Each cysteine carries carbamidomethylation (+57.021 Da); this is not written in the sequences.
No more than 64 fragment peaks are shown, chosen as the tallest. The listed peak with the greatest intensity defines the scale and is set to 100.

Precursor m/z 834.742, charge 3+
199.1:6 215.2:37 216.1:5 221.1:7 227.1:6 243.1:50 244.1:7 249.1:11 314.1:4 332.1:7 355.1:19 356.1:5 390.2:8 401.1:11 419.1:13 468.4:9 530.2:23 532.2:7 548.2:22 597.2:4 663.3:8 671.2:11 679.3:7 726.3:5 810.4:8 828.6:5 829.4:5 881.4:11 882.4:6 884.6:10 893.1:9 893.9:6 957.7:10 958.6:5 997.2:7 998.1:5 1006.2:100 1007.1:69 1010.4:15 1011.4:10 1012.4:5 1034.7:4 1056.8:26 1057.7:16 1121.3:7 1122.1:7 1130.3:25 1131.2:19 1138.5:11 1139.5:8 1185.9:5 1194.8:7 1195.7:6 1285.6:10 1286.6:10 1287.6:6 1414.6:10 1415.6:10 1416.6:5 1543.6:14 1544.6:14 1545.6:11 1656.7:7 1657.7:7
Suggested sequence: not identified

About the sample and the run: Biological source: Homo sapiens. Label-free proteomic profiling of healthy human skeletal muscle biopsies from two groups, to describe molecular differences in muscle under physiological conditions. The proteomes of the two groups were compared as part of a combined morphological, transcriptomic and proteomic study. Sample details: material: skeletal muscle biopsy; clinical group: healthy (no neuromuscular disorder); extract: whole tissue protein lysate, tryptic digest. Cleavage enzyme: trypsin. Note that the data were acquired on Orbitrap Fusion Lumos with HCD fragmentation. Low-resolution MS/MS; allow 0.5 m/z on fragment masses.